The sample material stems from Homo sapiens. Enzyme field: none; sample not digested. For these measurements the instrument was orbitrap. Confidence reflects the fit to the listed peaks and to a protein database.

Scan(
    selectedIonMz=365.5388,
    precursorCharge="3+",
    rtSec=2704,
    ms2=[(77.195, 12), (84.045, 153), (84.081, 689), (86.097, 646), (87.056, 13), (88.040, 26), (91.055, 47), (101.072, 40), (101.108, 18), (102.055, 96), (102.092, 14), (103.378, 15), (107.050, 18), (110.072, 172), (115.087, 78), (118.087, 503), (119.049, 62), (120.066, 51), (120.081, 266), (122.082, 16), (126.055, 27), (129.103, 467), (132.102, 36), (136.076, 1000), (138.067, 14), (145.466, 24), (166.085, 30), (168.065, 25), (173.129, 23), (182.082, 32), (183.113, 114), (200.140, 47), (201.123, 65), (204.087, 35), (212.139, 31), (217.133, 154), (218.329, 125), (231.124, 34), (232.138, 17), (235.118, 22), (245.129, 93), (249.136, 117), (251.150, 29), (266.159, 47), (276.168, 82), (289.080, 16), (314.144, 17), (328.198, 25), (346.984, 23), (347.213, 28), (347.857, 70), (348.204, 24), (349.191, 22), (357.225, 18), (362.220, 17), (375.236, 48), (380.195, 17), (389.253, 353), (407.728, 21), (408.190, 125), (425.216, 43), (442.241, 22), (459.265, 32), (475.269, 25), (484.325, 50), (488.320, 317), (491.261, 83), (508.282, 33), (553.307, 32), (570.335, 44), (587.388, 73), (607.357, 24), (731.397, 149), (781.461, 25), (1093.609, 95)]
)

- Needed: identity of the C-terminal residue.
  Valine (V)

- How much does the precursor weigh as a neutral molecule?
  1093.595 Da = 3 × (m/z − 1.00728).

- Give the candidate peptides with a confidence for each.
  {"KAQNKPFYV": 0.99}

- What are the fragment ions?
  84.045: Imm-Q-NH3, 84.081: Imm-K-NH3, 87.056: Imm-N, 101.072: Imm-Q, 101.108: a1+, 118.087: y1+, 120.081: Imm-F, 136.076: Imm-Y, 183.113: b2-NH3+, 200.140: b2+, 314.144: AQN internal, 328.198: b3+, 407.728: b7++, 408.190: PFY internal, 425.216: b4-NH3+, 442.241: b4+, 553.307: b5-NH3+, 570.335: b5+